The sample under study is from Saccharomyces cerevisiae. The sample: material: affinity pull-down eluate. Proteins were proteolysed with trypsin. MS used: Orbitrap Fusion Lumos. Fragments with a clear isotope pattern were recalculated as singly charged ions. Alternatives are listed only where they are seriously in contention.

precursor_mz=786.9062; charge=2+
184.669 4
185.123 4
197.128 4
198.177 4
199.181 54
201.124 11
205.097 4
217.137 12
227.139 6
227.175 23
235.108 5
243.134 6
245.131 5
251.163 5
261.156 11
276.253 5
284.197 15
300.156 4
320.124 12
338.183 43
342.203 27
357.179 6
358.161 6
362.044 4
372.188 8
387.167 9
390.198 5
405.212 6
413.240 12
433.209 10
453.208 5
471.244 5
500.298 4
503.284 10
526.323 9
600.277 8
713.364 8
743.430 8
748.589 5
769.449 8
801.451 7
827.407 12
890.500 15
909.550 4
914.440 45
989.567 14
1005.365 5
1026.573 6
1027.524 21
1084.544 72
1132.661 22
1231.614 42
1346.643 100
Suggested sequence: IIDFGLSNIFDYR, almost certain
Elemental formula: C74H109N17O21
Error: -0.3 ppm
Matched intensity: 67%
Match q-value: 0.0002
Protein: Serine/threonine-protein kinase KIN2 (KIN2, P13186)
Location: 264-276
Protein's organism: Saccharomyces cerevisiae
Neutral mass: 1571.798 Da
Residues the ladder does not order: Y12-R13
Fragment matches: a2 199.181, LS internal 201.124, FG internal 205.097, b2 227.175, DFG internal 320.124, y2 338.183, b3 342.203, GLSN internal 372.188, FGLS internal 405.212, IDFG internal 433.209, y3 453.208, y4 600.277, y5 713.364, y6 827.407, y7 914.440, y8 1027.524, y9 1084.544, y10 1231.614, y11 1346.643